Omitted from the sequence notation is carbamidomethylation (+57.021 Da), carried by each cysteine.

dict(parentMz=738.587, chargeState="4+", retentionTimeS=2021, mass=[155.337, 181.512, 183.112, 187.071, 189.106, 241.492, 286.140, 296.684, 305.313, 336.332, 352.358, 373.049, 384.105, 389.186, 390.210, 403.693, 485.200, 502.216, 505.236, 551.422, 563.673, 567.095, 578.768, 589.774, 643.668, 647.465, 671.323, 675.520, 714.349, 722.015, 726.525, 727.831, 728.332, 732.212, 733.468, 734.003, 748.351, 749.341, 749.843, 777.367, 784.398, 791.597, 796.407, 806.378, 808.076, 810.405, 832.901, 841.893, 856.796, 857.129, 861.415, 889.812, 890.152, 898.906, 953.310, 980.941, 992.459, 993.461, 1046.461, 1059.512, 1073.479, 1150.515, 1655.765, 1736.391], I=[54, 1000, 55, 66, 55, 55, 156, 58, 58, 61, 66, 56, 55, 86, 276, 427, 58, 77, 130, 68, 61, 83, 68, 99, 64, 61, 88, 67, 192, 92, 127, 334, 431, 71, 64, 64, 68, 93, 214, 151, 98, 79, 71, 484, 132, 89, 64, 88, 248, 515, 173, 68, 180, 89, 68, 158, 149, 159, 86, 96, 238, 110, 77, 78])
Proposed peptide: KMEPEVFMYDQVFEKEDPGFDGASR - 99%
Explained intensity: 41%; Backbone bonds with an ion: 12 of 24; Protein: Uncharacterized protein (CHLRE_10g424250v5, A8ICC1); Residues whose order the peaks leave open: K1-E3, P4-V6, D10-Q11, F13-E14, K15-D17, P18-G19, G22-R25
Peak identities: b3 at 389.186 | y4 at 390.210 | y8²⁺ at 403.693 | internal EKED at 502.216 | y5 at 505.236 | y11²⁺ at 589.774 | b6 at 714.349 | y13²⁺ at 727.831 | y13²⁺ iso1 at 728.332 | b12²⁺ at 749.341 | y14²⁺ at 777.367 | y8 at 806.378 | b7 at 861.415 | y16²⁺ at 898.906 | b8 at 992.459 | b8 iso1 at 993.461 | b17²⁺ at 1073.479 | b19²⁺ at 1150.515

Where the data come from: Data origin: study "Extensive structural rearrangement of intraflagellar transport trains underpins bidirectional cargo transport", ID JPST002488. The sample was prepared from Chlamydomonas reinhardtii. The sample: strain: CC-4422 (dhc1b-3, mt+); genotype: dhc1b-3 temperature-sensitive dynein-2 heavy chain mutant; material: cilia; treatment: 34 °C for 10 hours, in situ DSSO cross-linking; medium: Tris-acetate-phosphate (TAP); extract: DSSO cross-linked peptides, size exclusion chromatography fraction; fraction: SEC A4. Protease: trypsin. Analysis was carried out on Orbitrap Eclipse.